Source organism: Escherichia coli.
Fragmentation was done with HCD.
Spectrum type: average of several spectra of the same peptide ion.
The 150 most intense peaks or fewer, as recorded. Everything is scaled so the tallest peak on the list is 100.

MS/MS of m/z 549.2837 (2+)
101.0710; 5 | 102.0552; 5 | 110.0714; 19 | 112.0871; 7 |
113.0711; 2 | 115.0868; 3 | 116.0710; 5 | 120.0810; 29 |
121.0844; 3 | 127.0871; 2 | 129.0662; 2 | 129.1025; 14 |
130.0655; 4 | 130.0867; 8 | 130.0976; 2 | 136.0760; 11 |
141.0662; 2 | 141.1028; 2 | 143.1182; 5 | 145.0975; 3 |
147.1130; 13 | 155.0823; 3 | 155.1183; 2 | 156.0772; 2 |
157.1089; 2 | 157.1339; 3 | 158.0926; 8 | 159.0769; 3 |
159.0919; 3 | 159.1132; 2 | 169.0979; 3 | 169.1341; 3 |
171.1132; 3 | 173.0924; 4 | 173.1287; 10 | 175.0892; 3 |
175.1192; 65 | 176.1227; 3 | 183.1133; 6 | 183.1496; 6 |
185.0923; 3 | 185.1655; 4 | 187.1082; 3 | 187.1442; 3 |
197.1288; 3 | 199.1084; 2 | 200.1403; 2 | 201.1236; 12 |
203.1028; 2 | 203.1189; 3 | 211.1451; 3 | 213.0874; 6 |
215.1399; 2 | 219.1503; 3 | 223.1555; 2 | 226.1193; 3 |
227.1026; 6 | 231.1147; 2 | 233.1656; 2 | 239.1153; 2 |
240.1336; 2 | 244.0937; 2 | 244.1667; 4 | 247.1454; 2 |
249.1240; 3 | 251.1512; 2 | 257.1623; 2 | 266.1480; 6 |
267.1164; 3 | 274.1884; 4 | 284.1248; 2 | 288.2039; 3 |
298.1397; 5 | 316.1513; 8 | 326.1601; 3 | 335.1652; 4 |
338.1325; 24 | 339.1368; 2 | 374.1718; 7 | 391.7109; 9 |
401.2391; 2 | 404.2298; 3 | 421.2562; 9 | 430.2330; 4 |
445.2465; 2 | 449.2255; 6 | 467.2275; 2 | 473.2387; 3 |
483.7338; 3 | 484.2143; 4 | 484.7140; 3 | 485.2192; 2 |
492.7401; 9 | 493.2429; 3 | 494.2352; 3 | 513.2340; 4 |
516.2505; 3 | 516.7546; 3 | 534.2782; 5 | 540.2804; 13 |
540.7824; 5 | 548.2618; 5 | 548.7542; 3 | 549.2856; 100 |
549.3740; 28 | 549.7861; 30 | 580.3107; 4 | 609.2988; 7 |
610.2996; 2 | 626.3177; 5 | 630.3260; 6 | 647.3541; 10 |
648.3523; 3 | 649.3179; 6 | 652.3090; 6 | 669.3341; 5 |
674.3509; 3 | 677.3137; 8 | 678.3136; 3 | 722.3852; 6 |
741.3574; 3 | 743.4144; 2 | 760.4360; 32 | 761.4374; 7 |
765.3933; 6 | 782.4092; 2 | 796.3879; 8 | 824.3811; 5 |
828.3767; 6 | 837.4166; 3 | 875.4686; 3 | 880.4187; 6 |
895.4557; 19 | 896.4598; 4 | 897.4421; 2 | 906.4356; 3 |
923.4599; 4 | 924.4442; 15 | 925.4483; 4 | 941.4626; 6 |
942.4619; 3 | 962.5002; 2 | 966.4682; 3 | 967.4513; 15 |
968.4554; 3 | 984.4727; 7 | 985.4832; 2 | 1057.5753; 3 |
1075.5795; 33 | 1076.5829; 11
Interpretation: ISDIPEFVR, carrying a sodium ion in place of a proton (+21.982 Da) at an undetermined site (0.99)
Protein match: Aspartate ammonia-lyase (aspA, P0AC38)
Location: 41-49
Taxon: Escherichia coli
Matched peaks:
102.0552	E immonium
112.0871	R-NH3 immonium
120.0810	F immonium
121.0844	F immonium isotope
157.1089	y1-H2O
158.0926	y1-NH3
173.1287	a2
175.1192	y1
176.1227	y1 isotope
183.1133	b2-H2O
183.1496	internal IP-CO
199.1084	internal PE-CO
201.1236	b2
211.1451	internal IP
219.1503	internal FV-CO
227.1026	internal PE
247.1454	internal FV
257.1623	y2-NH3
274.1884	y2
338.1325	b3
339.1368	b3 isotope
374.1718	internal PEF
404.2298	y3-NH3
421.2562	y3
449.2255	y7 2+
473.2387	internal PEFV
483.7338	y8-H2O 2+
492.7401	y8 2+
493.2429	y8 2+ isotope
540.2804	precursor-H2O 2+
540.7824	precursor-H2O 2+ isotope
549.2856	precursor 2+
549.7861	precursor 2+ isotope
630.3260	y5-NH3
647.3541	y5
648.3523	y5 isotope
649.3179	a6
677.3137	b6
678.3136	b6 isotope
743.4144	y6-NH3
760.4360	y6
761.4374	y6 isotope
796.3879	a7
824.3811	b7
880.4187	y7-NH3
897.4421	y7
966.4682	y8-H2O
967.4513	y8-NH3
968.4554	y8-NH3 isotope
984.4727	y8
985.4832	y8 isotope